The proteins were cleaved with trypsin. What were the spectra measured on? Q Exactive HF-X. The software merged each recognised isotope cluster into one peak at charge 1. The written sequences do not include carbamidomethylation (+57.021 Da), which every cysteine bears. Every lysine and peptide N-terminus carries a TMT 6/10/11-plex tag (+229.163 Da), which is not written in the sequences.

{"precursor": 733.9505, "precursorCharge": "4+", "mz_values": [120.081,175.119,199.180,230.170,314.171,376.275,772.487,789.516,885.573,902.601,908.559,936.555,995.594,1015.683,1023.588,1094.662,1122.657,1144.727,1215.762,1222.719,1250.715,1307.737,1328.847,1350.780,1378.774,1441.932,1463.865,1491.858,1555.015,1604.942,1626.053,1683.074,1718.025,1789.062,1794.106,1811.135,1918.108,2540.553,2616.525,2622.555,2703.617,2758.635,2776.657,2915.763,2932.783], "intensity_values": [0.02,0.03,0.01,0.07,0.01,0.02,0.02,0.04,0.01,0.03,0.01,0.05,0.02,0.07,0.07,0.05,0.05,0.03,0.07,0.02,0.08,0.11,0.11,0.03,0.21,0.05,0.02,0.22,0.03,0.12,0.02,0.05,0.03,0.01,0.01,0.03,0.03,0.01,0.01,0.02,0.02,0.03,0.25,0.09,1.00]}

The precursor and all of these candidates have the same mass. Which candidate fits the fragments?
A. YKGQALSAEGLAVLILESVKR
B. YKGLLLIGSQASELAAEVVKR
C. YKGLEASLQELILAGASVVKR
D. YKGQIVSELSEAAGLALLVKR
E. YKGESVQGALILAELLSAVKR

YKGESVQGALILAELLSAVKR, candidate E. Count the b and y ions that match: 3 for A, 3 for B, 3 for C, 3 for D and 24 for E.

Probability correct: 99%
What each peak is: y1 (175.119); tag ion (230.170); LAE internal (314.171); y5-NH3 (772.487); y5 (789.516); y6-NH3 (885.573); y6 (902.601); a4 (908.559); b4 (936.555); a5 (995.594); y7 (1015.683); b5 (1023.588); a6 (1094.662); b6 (1122.657); y8 (1144.727); y9 (1215.762); a7 (1222.719); b7 (1250.715); b8 (1307.737); y10 (1328.847); a9 (1350.780); b9 (1378.774); y11 (1441.932); a10 (1463.865); b10 (1491.858); y12 (1555.015); b11 (1604.942); y13 (1626.053); y14 (1683.074); b12 (1718.025); b13 (1789.062); y15-NH3 (1794.106); y15 (1811.135); b14 (1918.108); y20 (2540.553); parent (2932.783)